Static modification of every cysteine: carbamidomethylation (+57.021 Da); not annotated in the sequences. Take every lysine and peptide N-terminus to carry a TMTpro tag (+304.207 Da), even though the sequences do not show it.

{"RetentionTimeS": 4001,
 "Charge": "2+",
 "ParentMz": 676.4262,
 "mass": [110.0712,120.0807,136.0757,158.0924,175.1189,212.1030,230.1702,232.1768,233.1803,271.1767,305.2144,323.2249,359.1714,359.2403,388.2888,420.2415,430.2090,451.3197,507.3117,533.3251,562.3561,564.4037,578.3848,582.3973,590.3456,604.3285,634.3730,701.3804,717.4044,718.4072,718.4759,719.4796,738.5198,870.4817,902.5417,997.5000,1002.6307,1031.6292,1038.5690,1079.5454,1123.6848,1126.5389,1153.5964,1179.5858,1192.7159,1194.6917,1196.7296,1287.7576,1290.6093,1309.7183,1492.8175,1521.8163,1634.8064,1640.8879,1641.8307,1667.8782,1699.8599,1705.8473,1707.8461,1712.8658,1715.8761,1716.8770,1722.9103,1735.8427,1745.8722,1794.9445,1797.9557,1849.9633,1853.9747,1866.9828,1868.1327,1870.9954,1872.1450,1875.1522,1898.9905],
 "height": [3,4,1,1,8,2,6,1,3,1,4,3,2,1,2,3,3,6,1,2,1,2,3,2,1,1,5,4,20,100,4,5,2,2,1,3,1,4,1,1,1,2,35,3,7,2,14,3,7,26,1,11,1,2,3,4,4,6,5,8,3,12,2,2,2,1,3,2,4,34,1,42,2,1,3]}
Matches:
#1 DLTPGLK | probable
Molecular formula: C49[13C]14H108N10[15N]4O17 | Theoretical neutral mass: 1350.8368 Da | Mass error: +0.8 ppm
Assigned peaks:
mz,ion
305.2144,whole tag
420.2415,b1
451.3197,y1
533.3251,b2
564.4037,y2
634.3730,b3
718.4759,y4

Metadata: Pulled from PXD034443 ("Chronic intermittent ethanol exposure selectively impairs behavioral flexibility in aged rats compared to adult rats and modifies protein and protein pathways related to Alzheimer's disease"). organism=Rattus norvegicus. The sample: material: hippocampus; time: young adult (8 weeks old at start); tmt mix: ethanol gavage and water gavage rats; fraction: 6. Cleavage enzyme: trypsin. Spectrometer: Q Exactive HF.